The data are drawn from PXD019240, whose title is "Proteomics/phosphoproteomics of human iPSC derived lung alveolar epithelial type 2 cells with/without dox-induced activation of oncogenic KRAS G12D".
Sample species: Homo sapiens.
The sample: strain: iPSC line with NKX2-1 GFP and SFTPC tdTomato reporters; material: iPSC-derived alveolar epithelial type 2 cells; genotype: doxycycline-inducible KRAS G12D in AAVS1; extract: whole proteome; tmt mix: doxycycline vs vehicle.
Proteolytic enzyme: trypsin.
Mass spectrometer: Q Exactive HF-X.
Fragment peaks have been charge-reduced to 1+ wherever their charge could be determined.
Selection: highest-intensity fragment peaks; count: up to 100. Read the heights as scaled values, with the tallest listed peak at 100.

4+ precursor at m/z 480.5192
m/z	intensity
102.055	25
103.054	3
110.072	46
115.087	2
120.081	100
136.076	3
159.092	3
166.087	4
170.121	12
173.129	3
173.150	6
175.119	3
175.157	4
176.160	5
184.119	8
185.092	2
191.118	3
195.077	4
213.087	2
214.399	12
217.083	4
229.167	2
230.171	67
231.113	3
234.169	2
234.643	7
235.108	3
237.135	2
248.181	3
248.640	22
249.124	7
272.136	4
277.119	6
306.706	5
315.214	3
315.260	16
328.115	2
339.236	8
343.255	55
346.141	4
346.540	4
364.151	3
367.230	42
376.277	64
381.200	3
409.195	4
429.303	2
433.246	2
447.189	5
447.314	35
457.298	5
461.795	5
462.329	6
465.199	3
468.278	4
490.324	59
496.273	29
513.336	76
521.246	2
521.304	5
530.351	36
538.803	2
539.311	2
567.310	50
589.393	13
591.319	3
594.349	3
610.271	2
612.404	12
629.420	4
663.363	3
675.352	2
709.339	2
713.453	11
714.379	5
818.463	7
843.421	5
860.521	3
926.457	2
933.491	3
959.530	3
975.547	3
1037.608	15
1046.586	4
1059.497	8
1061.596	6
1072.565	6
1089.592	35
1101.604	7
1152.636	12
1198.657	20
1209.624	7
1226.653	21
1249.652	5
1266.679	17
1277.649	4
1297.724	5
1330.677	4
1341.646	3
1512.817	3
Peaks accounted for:
376.277  y1
447.314  y2
594.349  y3
1101.604  y7
1330.677  y9
343.255  b1
490.324  b2
589.393  b3
818.463  b5
933.491  b6
1089.592  b7
1226.653  b8
663.363  b9^2+
429.303  y2-18
530.351  y3-64
629.420  y4-64
1037.608  y7-64
1152.636  y8-64
1266.679  y9-64
1512.817  y11-64
1072.565  b7-17
1209.624  b8-17
315.260  a1
462.329  a2
1061.596  a7
1198.657  a8
237.135  HV internal
272.136  DR internal
409.195  DRH internal
110.072  imm H
120.081  imm F
230.171  intact tag
Interpretation: [+229.1629]-IFVNDDRHVM[+15.9949]AK[+229.1629]
How sure: near certain
Mods: a TMT 6/10/11-plex tag on the N-terminus, oxidation on M10 and a TMT 6/10/11-plex tag on K12
Formula: C79[13C]8H141N21[15N]2O23S
Taxon: Homo sapiens
Stretches of unproven order: N4-D5